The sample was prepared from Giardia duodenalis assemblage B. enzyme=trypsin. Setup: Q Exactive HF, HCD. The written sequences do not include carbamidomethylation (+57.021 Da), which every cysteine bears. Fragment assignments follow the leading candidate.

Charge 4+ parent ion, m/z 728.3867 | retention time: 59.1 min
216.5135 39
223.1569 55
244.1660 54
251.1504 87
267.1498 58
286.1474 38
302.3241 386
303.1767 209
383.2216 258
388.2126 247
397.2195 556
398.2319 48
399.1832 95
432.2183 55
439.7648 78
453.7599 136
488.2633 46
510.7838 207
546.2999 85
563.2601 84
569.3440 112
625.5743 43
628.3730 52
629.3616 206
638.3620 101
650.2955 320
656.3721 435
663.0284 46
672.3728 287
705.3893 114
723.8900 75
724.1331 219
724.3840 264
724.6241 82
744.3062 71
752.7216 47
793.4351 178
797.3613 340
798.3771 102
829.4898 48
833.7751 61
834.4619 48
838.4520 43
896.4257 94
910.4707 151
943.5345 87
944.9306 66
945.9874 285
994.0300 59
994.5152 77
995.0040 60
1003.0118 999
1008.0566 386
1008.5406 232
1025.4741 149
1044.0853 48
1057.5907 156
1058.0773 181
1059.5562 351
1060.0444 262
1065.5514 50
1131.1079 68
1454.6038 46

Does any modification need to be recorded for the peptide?
No modifications to list.

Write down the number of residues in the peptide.
Length: 25 residues.

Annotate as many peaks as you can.
303.1767 (y2 +QR) | 432.2183 (y3 +E) | 563.2601 (y4 +M) | 650.2955 (y5 +S) | 797.3613 (y6 +F) | 399.1832 (y6^2) | 896.4257 (y7 +V) | 1025.4741 (y8 +E) | 910.4707 (y15^2) | 945.9874 (y16^2 +A) | 1003.0118 (y17^2 +N) | 1059.5562 (y18^2 +L) | 569.3440 (b5) | 656.3721 (b6 +S) | 793.4351 (b7 +H) | 397.2195 (b7^2) | 453.7599 (b8^2 +L) | 510.7838 (b9^2 +N) | 546.2999 (b10^2 +A) | 829.4898 (b15^2) | 943.5345 (b17^2 +ID) | 629.3616 (b17^3) | 1008.0566 (b18^2 +E) | 672.3728 (b18^3) | 1057.5907 (b19^2 +V) | 705.3893 (b19^3) | 1131.1079 (b20^2 +F) | 286.1474 (y2-NH3) | 994.5152 (y17-NH3^2) | 638.3620 (b6-H2O) | 388.2126 (b7-H2O^2) | 723.8900 (precursor-H2O^4) | 724.1331 (precursor-NH3^4) | 223.1569 (internal HL-CO) | 251.1504 (internal HL) | 724.3840 (precursor-NH3^4 isotope)

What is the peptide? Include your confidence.
RAELVSHLNASLRPLIDEVFSMEQR
Estimated probability: 0.99
Not ruled out: none found

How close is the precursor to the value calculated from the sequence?
Referenced to the computed m/z of 728.3868, the error is -0.2 ppm.

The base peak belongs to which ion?
The peak at m/z 1003.0118 is assigned to y17^2, which represents the last 17 residues (NASLRPLIDEVFSMEQR), charge 2+.

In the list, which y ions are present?
y2, y3, y4, y5, y6, y7, y8, y15, y16, y17 and y18.

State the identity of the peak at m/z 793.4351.
The peak at m/z 793.4351 is the ion b7, which here means the first 7 residues (RAELVSH), charge 1+.